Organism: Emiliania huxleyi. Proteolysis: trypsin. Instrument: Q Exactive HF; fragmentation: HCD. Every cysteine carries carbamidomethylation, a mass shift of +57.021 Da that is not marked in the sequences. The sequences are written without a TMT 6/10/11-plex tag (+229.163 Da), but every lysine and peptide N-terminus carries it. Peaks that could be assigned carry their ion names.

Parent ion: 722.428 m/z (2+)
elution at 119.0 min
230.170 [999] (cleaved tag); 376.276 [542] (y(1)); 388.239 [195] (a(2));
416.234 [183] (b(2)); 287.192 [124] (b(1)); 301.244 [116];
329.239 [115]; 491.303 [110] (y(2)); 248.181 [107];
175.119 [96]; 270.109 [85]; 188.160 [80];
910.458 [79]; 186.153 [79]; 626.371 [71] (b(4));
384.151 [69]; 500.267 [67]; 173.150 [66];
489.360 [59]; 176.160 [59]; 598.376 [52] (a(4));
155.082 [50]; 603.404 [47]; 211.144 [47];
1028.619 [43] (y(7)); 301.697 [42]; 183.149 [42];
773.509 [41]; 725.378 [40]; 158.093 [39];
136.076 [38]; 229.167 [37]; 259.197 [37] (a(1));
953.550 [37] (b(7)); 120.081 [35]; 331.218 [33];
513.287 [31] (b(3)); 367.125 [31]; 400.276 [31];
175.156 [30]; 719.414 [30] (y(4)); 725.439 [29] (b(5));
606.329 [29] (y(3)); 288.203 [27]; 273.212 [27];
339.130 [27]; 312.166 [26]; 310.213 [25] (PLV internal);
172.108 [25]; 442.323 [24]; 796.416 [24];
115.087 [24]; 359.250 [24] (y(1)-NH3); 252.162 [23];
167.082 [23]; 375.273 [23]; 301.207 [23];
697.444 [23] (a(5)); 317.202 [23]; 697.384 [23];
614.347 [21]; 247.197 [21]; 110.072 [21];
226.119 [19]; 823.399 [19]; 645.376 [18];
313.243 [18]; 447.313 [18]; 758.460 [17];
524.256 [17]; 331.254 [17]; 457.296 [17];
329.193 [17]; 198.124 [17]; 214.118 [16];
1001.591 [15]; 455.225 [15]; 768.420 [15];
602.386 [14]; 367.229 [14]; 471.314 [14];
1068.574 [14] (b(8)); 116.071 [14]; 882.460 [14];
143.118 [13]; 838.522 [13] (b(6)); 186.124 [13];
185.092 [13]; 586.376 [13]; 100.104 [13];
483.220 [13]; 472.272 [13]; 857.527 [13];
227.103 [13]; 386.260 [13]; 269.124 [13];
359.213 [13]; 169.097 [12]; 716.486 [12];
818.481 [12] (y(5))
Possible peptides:
* GEPLVLDDK (prob. 99%)
Modifications: only the fixed ones
Share of listed intensity explained: 51%
Species: Emiliania huxleyi
Order not shown by the fragments: none